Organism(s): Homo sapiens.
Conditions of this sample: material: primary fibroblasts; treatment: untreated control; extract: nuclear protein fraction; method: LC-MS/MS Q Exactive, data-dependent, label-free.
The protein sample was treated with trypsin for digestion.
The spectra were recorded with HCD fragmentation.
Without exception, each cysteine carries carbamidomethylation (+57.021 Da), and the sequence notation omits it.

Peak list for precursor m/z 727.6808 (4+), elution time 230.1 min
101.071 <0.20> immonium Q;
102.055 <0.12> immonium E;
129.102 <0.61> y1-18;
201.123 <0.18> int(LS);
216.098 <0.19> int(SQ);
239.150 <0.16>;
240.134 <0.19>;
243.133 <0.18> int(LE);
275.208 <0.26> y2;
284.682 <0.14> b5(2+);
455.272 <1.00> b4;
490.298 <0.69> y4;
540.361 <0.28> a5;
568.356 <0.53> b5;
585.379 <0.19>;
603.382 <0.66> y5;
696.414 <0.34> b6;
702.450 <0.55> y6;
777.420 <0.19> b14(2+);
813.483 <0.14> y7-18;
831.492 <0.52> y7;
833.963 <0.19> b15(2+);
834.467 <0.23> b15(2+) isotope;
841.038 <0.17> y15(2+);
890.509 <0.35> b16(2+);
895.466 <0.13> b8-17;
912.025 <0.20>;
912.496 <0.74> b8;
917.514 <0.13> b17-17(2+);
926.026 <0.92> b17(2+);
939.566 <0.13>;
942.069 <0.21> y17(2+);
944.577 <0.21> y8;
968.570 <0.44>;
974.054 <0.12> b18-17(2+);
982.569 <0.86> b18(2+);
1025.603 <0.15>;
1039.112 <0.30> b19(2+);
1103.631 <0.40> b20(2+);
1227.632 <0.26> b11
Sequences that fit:
1. RIANLQTDLSDGLRLIALLEVLSQKK: near certain, 99%
Modifications: none; Elemental formula: C128H227N37O39; Error: +0.8 ppm; Bonds covered: 16 of 25; Protein match: Filamin-A (FLNA, P21333); Precursor neutral mass: 2906.694 Da; Order not shown by the fragments: R1-N4, T7-D8, S10-D11, G12-R14, S23-Q24